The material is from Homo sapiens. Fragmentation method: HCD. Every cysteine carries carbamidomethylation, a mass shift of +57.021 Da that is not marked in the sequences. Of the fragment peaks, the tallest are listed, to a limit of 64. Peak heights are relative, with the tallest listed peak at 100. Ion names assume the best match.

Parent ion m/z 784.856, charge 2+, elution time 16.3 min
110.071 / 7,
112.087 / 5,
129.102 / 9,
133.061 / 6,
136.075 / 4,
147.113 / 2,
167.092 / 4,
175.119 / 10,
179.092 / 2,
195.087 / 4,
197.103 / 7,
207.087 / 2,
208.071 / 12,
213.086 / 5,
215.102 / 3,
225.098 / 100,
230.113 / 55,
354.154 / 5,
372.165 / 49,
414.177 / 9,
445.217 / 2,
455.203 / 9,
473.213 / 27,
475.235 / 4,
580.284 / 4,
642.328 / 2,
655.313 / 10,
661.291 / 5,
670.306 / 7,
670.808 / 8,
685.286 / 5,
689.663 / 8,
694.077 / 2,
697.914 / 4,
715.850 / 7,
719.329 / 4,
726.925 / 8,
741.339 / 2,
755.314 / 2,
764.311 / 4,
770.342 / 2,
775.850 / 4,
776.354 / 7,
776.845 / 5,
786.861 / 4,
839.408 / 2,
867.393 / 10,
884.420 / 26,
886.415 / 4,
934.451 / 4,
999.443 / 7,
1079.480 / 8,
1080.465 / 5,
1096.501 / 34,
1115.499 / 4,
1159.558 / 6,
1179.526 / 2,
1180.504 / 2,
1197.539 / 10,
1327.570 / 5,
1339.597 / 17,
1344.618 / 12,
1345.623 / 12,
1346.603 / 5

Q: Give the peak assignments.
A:
| m/z | ion |
|---|---|
| 133.061 | y1 |
| 230.113 | y2 |
| 884.420 | y8 |
| 999.443 | y9 |
| 1096.501 | y10 |
| 1197.539 | y11 |
| 1344.618 | y12 |
| 741.339 | y13²⁺ |
| 225.098 | b2 |
| 372.165 | b3 |
| 473.213 | b4 |
| 685.286 | b6 |
| 1339.597 | b12 |
| 670.306 | b12²⁺ |
| 213.086 | y2-NH3 |
| 867.393 | y8-NH3 |
| 1079.480 | y10-NH3 |
| 1179.526 | y11-H2O |
| 207.087 | b2-H2O |
| 354.154 | b3-H2O |
| 455.203 | b4-H2O |
| 661.291 | b12-H2O²⁺ |
| 197.103 | a2 |
| 445.217 | a4 |
| 775.850 | p-H2O²⁺ |
| 110.071 | H immonium |
| 112.087 | R-NH3 immonium |
| 670.808 | b12²⁺ 13C |
| 776.354 | p-H2O²⁺ 13C |
| 1345.623 | y12 13C |

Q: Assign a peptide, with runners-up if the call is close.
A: SHFTPN[Deamidated]SRNPAEPN
Confidence: almost certain, 99%

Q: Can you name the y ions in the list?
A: y1, y2, y8, y9, y10, y11, y12 and y13.

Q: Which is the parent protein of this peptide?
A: Homogentisate 1,2-dioxygenase (HGD, Q93099), residues 432 to 445.

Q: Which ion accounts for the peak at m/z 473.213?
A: m/z 473.213, ion b4, the first 4 residues (SHFT), charge 1+.

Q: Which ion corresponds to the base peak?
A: m/z 225.098: b2, the first 2 residues (SH), charge 1+.